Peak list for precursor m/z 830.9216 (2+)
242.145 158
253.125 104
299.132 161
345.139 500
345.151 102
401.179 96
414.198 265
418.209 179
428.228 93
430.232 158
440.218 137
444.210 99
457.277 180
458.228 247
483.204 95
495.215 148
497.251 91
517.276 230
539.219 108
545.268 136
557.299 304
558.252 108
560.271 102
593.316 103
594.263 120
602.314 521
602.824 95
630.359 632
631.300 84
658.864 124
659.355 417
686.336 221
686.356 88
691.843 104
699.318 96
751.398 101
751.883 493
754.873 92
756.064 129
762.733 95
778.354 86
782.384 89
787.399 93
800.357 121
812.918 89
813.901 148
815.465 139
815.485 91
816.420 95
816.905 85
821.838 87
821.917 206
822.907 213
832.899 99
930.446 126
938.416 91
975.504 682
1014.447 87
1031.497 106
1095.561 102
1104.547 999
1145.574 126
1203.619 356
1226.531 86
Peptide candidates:
- SAGEIVEC(cam)K(cam)LVNER - fairly high
Modified residues: carbamidomethylation on C8 and carbamidomethylation on K9
Chemical formula: C68H117N21O25S
Calculated mass: 1659.8250 Da
Share of listed intensity explained: 56%
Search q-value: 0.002
What each peak is:
* 418.21 = y3
* 517.28 = y4
* 630.36 = y5
* 815.47 = y6
* 975.50 = y7
* 1104.55 = y8
* 1203.62 = y9
* 602.31 = y9^2
* 658.86 = y10^2
* 751.88 = y12^2
* 787.40 = y13^2
* 345.14 = b4
* 458.23 = b5
* 557.30 = b6
* 686.34 = b7
* 1031.50 = b9
* 401.18 = y3-NH3
* 593.32 = y9-H2O^2
* 440.22 = b5-H2O
* 1014.45 = b9-NH3
* 430.23 = a5
* 821.92 = precursor-H2O^2

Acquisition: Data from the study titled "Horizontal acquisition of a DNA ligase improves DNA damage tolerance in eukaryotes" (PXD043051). Species: Adineta vaga. Sample details: material: whole animal soluble protein extract. For digestion, trypsin was used. Instrument | timsTOF Pro.